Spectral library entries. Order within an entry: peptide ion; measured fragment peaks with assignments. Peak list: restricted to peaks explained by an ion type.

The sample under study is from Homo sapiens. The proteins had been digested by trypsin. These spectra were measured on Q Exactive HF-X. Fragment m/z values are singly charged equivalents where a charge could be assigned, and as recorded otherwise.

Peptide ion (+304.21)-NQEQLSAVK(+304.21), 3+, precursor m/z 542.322
159.076 66 SA internal
183.113 67 LS-18 internal
201.123 37 LS internal
240.098 114 QE-18 internal
258.109 73 QE internal
305.214 187 intact tag
419.258 431 b_1
451.321 999 y_1
530.290 155 b_2-17
547.317 804 b_2
550.389 542 y_2
621.427 230 y_3
648.365 146 a_3
659.332 187 b_3-17
676.359 937 b_3
708.459 322 y_4
776.423 113 a_4
787.393 54 b_4-17
804.419 671 b_4
821.543 74 y_5
917.502 80 b_5
986.524 39 b_6-18
Confidence in the match: 0.99

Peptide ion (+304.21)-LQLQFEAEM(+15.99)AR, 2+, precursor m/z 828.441
112.087 110 imm. R-17
120.081 191 imm. F
158.092 227 y_1-17
175.119 904 y_1
229.130 137 y_2-17
246.156 306 y_2
305.214 550 intact tag
329.193 546 y_3-64
390.304 518 a_1
393.192 111 y_3
418.299 999 b_1
518.363 103 a_2
529.273 584 y_5-64
546.358 830 b_2
593.272 124 y_5
631.447 119 a_3
658.315 132 y_6-64
659.442 408 b_3
787.501 808 b_4
805.383 311 y_7-64
906.571 338 a_5
933.443 384 y_8-64
934.569 190 b_5
1046.525 485 y_9-64
1063.612 387 b_6
1134.650 304 b_7
1174.586 775 y_10-64
1235.699 95 a_8
1263.692 170 b_8
1463.749 364 b_10-18
1655.870 502 prec
Confidence in the match: 0.99

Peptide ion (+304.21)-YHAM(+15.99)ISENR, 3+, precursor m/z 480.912
110.072 999 imm. H
112.087 45 imm. R-17
136.076 54 imm. Y
158.093 56 y_1-17
175.119 141 y_1
181.109 18 HA-28 internal
189.087 16 SE-28 internal
209.103 54 HA internal
217.082 24 SE internal
272.135 74 y_2-17
289.162 178 y_2
305.214 90 intact tag
338.691 131 b_3(2+)
412.208 69 b_4(2+)
418.205 35 y_3
440.283 108 a_1
468.278 541 b_1
487.227 24 y_8(2+)
488.209 32 y_4-17
505.237 173 y_4
577.342 263 a_2
605.337 515 b_2
618.320 161 y_5
676.376 22 b_3
701.358 266 y_6-64
772.394 181 y_7-64
909.452 49 y_8-64
Confidence in the match: 0.99